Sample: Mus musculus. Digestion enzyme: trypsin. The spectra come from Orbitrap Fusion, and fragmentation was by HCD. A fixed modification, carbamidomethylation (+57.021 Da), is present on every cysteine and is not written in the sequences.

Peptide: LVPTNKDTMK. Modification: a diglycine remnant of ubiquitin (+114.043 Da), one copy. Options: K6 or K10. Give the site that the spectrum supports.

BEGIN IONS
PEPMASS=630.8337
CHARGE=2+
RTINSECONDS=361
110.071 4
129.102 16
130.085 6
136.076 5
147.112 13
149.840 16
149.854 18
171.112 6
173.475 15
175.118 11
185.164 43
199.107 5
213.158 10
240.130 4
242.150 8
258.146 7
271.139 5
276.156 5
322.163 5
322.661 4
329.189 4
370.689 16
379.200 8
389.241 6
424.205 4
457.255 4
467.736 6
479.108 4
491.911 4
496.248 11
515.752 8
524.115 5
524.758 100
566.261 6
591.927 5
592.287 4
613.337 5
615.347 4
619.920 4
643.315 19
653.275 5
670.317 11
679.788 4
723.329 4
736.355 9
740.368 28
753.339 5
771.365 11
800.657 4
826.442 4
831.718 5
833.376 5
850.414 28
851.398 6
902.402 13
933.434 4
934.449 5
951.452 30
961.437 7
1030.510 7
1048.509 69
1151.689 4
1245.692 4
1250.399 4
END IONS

LVPTNK[GG]DTMK, with K6 as the site. Putting the modification on K6 matches y1 at 147.112 and y3 at 379.200; putting it on K10 does not.

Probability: 99%
Annotated peaks: y1-H2O at 129.102; y1-NH3 at 130.085; y1 at 147.112; internal PT-CO at 171.112; a2 at 185.164; internal PT at 199.107; b2 at 213.158; y3 at 379.200; y8-H2O^2+ at 515.752; y8^2+ at 524.758; internal PTNK[GG]D at 670.317; y5 at 736.355; internal PTNK[GG]DT at 771.365; y6-NH3 at 833.376; y6 at 850.414; y7-H2O at 933.434; y7 at 951.452; y8-H2O at 1030.510; y8 at 1048.509